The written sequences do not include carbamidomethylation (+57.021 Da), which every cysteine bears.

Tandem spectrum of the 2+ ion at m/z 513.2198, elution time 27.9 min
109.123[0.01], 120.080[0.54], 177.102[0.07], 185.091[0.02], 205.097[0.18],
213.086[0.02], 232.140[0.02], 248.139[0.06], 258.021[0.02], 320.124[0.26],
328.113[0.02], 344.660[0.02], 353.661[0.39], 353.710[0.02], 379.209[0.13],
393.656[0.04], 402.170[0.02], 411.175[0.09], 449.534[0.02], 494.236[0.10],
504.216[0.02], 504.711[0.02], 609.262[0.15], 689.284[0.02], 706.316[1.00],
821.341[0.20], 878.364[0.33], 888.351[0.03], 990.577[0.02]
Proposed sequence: FGDPDDFGR
Posterior probability: 0.99
Modified residues: none | Monoisotopic mass: 1024.4250 Da | Mass error: +0.0 ppm | Matched intensity: 94% | Backbone bonds with an ion: 7 of 8 | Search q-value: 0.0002 | Protein match: 3-oxoacyl-[acyl-carrier-protein] reductase FabG (fabG3, A0A0D8FRX8) | Location: 213-221 | Order taken from the database: G8-R9
Matched peaks: y(2) = 232.14; y(3) = 379.21; y(4) = 494.24; y(5) = 609.26; y(6) = 706.32; y(6)^2 = 353.66; y(7) = 821.34; y(7)^2 = 411.18; y(8) = 878.36; b(2) = 205.10; b(3) = 320.12; y(6)-17 = 689.28; y(6)-18^2 = 344.66; y(7)-18^2 = 402.17; a(2) = 177.10; prec-18^2 = 504.22; prec-17^2 = 504.71; int. DP-28 = 185.09; int. DP = 213.09; int. DPD = 328.11; immonium F = 120.08

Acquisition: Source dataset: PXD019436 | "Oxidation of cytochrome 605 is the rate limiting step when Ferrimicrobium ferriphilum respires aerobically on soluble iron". In terms of species, the sample is from Ferrimicrobium acidiphilum DSM 19497. The sample: strain: DSM 19497; material: cells. Digestion of the proteins employed trypsin. Instrument: Orbitrap Fusion, HCD.